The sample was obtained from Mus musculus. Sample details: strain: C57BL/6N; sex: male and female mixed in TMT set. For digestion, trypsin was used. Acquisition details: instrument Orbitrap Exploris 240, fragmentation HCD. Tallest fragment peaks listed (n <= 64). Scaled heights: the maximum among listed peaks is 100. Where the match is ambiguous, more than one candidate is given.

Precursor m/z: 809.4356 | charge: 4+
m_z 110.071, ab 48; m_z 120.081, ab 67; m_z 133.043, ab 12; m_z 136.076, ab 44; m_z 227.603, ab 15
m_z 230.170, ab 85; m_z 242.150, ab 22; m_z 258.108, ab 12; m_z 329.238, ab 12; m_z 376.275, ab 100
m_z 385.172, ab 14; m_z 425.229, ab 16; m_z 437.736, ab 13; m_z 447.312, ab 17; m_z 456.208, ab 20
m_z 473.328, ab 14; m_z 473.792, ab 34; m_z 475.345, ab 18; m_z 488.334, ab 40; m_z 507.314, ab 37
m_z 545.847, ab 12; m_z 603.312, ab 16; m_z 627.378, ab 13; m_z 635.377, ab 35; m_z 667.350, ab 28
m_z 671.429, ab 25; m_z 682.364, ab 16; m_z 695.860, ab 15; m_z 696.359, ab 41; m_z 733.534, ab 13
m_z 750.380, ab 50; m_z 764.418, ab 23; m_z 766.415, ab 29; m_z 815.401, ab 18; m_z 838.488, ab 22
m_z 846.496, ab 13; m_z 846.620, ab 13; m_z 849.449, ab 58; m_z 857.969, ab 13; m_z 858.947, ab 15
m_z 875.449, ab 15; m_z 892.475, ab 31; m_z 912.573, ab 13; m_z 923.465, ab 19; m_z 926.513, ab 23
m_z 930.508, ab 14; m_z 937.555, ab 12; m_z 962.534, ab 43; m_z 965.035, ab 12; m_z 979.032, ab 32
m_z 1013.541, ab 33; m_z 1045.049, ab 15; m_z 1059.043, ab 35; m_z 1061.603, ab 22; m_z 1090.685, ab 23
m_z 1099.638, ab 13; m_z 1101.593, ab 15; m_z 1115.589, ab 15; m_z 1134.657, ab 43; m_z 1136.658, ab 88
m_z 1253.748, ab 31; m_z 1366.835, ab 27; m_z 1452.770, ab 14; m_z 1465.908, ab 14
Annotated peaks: imm(F) 120.08 | imm(C(cam)) 133.04 | intact tag 230.17 | b1 329.24 | y1 376.28 | y5-H2O++ 437.74 | y2 507.31 | y3 635.38 | b4 671.43 | y4 764.42 | b13-NH3++ 849.45 | b13++ 857.97 | y5-NH3 875.45 | y5 892.48 | b6 912.57 | b15++ 979.03 | b16++ 1059.04 | b17++ 1115.59
Matches:
  [+229.1629]-VTQILQSPAFREDLEC[+57.0215]LIQEQMK[+229.1629] (prob. 0.99)
Monoisotopic mass: 3233.7194 Da
Mass error: -1.9 ppm
Backbone bonds with an ion: 12 of 22
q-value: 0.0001
From protein: Gamma-adducin (Add3, Q9QYB5)
Taxon: Mus musculus
Observed mass: 3233.713 Da
Order taken from the database: T2-I4, L5-Q6, S7-D13, L14-E15
Probable co-eluting peptide: [+229.1629]-GMGGAFVLVLYDEIK[+229.1629]K[+229.1629], 3+, precursor 809.81. Ions: b5 603.31 | y2 733.53 | b6 750.38 | y3 846.62 | b8 962.53 | b9 1061.60 | y5 1090.69 | y6 1253.75 | y7 1366.84 | b12 1452.77 | y8 1465.91